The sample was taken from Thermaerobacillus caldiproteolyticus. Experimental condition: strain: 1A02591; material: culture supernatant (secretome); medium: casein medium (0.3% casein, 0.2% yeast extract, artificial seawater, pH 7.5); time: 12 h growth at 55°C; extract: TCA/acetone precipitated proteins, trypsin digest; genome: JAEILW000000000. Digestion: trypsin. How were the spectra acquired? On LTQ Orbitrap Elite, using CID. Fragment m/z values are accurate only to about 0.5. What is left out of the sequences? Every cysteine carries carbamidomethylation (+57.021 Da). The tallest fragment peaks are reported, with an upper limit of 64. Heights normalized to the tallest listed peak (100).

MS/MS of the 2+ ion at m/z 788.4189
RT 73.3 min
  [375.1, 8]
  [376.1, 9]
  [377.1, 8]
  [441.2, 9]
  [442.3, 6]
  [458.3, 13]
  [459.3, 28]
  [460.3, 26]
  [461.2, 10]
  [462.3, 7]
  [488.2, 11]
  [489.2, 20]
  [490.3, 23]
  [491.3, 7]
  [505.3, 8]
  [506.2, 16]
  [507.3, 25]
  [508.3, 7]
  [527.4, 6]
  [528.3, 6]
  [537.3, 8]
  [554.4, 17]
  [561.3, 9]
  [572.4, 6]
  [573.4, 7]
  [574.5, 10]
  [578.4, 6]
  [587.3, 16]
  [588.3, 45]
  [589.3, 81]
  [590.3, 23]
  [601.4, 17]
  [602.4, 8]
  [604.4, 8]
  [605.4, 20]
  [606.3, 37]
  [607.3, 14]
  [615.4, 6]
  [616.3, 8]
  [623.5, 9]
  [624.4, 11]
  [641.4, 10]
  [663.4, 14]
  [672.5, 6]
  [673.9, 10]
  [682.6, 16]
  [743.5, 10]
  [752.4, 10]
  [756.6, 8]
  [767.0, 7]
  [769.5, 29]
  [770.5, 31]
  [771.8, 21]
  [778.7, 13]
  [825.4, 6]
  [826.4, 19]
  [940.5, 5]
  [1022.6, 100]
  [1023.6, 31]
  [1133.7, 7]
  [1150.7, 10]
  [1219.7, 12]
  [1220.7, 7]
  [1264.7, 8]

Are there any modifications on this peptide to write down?
Yes, specifically oxidation on M10.

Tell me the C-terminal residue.
Arginine (R).

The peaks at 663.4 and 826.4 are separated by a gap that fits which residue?
They sit 163.0 apart, and that matches tyrosine (Y) (residue mass 163.1).

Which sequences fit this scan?
IVVNQPVYNM[+15.9949]LNR
Match probability: 99%
Alternative assignments: -

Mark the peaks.
537.3 [b5-NH3] | 554.4 [b5] | 663.4 [y5] | 682.6 [y11^2+] | 826.4 [y6] | 1022.6 [y8] | 1023.6 [y8 isotope] | 1133.7 [y9-NH3] | 1150.7 [y9] | 1264.7 [y10]